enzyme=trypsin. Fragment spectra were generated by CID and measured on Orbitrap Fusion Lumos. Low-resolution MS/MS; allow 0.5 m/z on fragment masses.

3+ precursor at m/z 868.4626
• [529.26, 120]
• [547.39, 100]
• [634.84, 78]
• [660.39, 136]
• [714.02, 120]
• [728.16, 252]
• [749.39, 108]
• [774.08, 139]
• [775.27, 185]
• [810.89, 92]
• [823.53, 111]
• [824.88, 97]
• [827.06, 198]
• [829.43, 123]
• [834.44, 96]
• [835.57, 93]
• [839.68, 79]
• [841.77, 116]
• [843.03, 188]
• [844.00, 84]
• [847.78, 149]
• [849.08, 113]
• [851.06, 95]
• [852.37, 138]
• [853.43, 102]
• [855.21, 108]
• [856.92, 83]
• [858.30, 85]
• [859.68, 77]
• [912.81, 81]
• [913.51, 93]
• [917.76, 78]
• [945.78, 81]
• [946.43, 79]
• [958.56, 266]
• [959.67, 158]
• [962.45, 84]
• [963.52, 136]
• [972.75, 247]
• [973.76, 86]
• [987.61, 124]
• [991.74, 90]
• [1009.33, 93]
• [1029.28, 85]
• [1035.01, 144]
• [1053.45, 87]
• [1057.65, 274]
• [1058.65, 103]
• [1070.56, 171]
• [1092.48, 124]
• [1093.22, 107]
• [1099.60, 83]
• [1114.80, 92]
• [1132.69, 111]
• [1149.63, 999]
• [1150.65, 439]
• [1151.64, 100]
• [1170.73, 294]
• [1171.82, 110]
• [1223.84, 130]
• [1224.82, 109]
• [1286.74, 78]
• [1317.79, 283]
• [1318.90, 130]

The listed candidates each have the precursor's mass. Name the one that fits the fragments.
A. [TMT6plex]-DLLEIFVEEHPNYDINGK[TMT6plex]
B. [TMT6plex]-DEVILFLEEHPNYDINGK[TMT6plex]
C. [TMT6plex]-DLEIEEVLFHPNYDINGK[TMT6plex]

C. How many b and y ions does each candidate match? 10 for A, 13 for B and 17 for C.

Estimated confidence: secure, 99%
Peak assignments: 547.39 [y3]; 634.84 [y9-H2O++]; 660.39 [y4]; 728.16 [b10++]; 774.08 [y11++]; 823.53 [y12++]; 829.43 [b5]; 958.56 [b6]; 959.67 [b6 13C]; 972.75 [b14++]; 1009.33 [y15++]; 1029.28 [b15++]; 1057.65 [b7]; 1058.65 [b7 13C]; 1114.80 [b17++]; 1149.63 [y8]; 1150.65 [y8 13C]; 1170.73 [b8]; 1171.82 [b8 13C]; 1286.74 [y9]; 1317.79 [b9]; 1318.90 [b9 13C]